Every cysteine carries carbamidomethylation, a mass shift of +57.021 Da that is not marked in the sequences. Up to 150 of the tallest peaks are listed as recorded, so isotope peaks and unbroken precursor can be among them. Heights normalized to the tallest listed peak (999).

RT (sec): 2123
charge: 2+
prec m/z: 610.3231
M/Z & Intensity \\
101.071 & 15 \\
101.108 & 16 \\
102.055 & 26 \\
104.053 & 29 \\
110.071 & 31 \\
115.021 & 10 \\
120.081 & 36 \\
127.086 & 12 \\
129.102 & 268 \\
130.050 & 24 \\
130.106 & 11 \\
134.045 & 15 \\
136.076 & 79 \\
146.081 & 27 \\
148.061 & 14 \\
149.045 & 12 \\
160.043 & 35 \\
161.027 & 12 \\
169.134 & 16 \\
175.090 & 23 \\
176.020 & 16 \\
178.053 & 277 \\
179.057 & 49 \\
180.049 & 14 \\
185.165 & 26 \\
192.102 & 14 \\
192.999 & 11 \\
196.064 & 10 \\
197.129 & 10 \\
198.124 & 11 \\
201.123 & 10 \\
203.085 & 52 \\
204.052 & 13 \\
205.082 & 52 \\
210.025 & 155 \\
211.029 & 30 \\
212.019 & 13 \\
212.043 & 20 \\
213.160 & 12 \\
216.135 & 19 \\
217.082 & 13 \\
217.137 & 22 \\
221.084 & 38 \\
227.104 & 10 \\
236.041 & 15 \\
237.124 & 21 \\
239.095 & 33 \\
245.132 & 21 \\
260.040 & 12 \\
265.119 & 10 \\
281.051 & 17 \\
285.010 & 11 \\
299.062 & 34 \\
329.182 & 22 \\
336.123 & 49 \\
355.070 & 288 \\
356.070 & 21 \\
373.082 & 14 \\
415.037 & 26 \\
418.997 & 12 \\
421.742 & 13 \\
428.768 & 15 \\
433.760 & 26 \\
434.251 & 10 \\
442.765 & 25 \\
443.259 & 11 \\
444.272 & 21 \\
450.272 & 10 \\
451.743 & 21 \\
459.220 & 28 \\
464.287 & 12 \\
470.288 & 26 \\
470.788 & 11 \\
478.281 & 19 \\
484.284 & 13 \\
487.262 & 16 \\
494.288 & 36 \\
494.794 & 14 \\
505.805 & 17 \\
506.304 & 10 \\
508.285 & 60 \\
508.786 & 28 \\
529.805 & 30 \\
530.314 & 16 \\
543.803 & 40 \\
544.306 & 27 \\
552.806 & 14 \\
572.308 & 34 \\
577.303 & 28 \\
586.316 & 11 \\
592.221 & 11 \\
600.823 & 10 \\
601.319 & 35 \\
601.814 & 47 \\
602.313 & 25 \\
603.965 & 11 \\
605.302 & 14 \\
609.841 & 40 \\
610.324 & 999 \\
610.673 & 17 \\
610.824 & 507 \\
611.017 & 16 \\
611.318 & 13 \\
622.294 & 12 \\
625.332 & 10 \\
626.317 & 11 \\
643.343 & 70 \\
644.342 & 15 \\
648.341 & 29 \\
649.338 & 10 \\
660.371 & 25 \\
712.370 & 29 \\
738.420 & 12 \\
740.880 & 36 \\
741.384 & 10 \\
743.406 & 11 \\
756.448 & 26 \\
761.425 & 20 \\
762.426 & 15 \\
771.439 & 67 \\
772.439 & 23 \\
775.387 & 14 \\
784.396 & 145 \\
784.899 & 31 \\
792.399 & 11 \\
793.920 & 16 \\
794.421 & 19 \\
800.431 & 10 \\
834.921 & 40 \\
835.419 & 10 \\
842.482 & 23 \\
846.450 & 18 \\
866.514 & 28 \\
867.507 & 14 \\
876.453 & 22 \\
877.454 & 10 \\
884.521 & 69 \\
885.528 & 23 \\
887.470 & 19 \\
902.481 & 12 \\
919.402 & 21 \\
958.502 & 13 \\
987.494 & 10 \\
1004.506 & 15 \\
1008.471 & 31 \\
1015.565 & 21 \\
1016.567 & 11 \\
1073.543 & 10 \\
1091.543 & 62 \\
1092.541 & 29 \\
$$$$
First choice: KSQDLAKIMAD
Estimated confidence: 99%
Modifications: none
Molecular formula: C51H90N14O18S
Calculated monoisotopic mass: 1218.6278 Da
Mass error: +3.1 ppm
Source protein: Keratin, type I cytoskeletal 18 (KRT18, P05783)
Location: 241-251
Species: Homo sapiens
Residues whose order the peaks leave open: none
Assignments:
  134.045 y1
  205.082 y2
  336.123 y3
  577.303 y5
  648.341 y6
  761.425 y7
  876.453 y8
  1004.506 y9
  1091.543 y10
  216.135 b2
  459.220 b4
  572.308 b5
  643.343 b6
  771.439 b7
  884.521 b8
  442.765 b8^2+
  1015.565 b9
  508.285 b9^2+
  543.803 b10^2+
  198.124 b2-H2O
  625.332 b6-H2O
  626.317 b6-NH3
  866.514 b8-H2O
  433.760 b8-H2O^2+
  434.251 b8-NH3^2+
  101.108 a1
  601.319 p-H2O^2+
  601.814 p-NH3^2+
  610.324 p^2+
  101.071 Q immonium
  104.053 M immonium
  508.786 b9^2+ M+1
  544.306 b10^2+ M+1
  602.313 p-NH3^2+ M+1
  610.824 p^2+ M+1
  644.342 b6 M+1
  762.426 y7 M+1
  772.439 b7 M+1
  877.454 y8 M+1
  885.528 b8 M+1
  1016.567 b9 M+1
  1092.541 y10 M+1

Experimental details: This one is from Homo sapiens. Recorded for this sample: genotype: wild type. Sample preparation did not include digestion with a protease. The spectra were recorded on Orbitrap Exploris 480.